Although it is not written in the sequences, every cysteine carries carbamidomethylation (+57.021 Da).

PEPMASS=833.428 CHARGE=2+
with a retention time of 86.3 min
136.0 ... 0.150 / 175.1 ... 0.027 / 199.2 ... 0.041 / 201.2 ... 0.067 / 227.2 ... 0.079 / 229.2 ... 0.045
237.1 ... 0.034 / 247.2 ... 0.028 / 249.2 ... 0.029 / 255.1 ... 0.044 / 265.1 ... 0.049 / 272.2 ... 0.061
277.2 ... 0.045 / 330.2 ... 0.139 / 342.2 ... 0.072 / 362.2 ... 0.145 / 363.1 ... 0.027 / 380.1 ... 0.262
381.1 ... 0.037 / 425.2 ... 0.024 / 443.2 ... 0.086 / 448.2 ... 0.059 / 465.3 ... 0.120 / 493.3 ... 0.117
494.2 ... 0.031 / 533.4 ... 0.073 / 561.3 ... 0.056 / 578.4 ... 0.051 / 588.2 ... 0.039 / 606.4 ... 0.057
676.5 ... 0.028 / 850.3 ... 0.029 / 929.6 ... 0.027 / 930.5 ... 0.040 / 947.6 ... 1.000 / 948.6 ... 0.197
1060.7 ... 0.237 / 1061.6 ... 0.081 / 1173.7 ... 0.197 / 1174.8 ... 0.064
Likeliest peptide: YTDILLPTSENFPR
Probability: 0.99
Molecular formula: C76H116N18O24
Calculated monoisotopic mass: 1664.8410 Da
Share of listed intensity explained: 76%
Bonds covered: 9 of 13
Species: Fusarium oxysporum
Order not fixed by the main ion series: Y1-T2, T8-E10, N11-F12
Peak annotations: 175.1 y1; 272.2 y2; 533.4 y4; 850.3 y7; 947.6 y8; 1060.7 y9; 1173.7 y10; 265.1 b2; 380.1 b3; 493.3 b4; 606.4 b5; 255.1 y2-NH3; 929.6 y8-H2O; 930.5 y8-NH3; 247.2 b2-H2O; 362.2 b3-H2O; 588.2 b5-H2O; 237.1 a2; 465.3 a4; 363.1 b3-H2O iso1; 381.1 b3 iso1; 494.2 b4 iso1; 948.6 y8 iso1; 1061.6 y9 iso1; 1174.8 y10 iso1

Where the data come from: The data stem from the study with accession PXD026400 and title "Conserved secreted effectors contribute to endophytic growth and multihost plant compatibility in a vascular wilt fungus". The sample analysed here came from Fusarium oxysporum f. sp. lycopersici 4287. Sample conditions: strain: 4287; extract: secreted proteins, 3 kDa cutoff concentrate, in-gel trypsin digest. Cleaved with trypsin. Instrument of acquisition: LTQ Orbitrap Elite. Low-resolution MS/MS; allow 0.5 m/z on fragment masses.